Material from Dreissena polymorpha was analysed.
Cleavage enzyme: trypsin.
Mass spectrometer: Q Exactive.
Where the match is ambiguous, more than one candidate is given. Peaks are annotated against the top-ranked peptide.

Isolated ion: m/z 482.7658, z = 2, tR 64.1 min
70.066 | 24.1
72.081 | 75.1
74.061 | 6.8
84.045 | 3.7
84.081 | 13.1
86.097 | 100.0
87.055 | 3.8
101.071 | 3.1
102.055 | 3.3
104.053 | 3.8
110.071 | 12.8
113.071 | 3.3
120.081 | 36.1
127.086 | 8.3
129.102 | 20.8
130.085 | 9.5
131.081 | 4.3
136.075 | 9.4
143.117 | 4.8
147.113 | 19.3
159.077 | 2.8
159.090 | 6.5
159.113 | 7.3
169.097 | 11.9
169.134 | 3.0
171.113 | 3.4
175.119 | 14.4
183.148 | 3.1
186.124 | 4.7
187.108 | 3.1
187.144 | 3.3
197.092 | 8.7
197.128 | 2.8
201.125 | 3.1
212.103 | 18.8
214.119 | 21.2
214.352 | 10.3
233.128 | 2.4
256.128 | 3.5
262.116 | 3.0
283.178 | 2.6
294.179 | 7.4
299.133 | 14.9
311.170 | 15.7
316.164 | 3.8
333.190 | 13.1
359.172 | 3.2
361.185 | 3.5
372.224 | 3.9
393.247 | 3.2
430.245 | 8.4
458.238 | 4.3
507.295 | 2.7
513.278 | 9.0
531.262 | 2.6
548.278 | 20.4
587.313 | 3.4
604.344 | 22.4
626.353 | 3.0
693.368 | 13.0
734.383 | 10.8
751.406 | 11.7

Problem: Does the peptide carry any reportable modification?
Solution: No.

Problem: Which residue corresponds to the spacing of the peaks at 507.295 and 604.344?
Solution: The distance between the peaks is 97.049, which fits the residue mass of proline (P), 97.053.

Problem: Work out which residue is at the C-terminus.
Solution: It is lysine (K).

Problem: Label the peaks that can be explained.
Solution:
m/z 147.113: y1
m/z 294.179: y2
m/z 393.247: y3
m/z 507.295: y4
m/z 604.344: y5
m/z 751.406: y6
m/z 214.119: b2
m/z 361.185: b3
m/z 458.238: b4
m/z 129.102: y1-H2O
m/z 130.085: y1-NH3
m/z 587.313: y5-NH3
m/z 734.383: y6-NH3
m/z 197.092: b2-NH3
m/z 186.124: a2
m/z 333.190: a3
m/z 430.245: a4
m/z 212.103: int. PN
m/z 262.116: int. NF
m/z 311.170: int. PNV
m/z 359.172: int. NFP
m/z 70.066: imm(P)
m/z 72.081: imm(V)
m/z 84.081: imm(K-NH3)
m/z 87.055: imm(N)
m/z 120.081: imm(F)

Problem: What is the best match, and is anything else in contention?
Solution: VNFPNVFK
ID confidence: 0.99

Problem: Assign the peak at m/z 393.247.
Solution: You are looking at y3 at m/z 393.247, which corresponds to the last 3 residues (VFK), charge 1+.

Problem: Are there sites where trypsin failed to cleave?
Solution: Count: 0.

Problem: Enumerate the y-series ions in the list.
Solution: y1, y2, y3, y4, y5 and y6.

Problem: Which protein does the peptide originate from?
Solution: Peroxidase (DPMN_172076, A0A9D4E0B5), residues 361 to 368.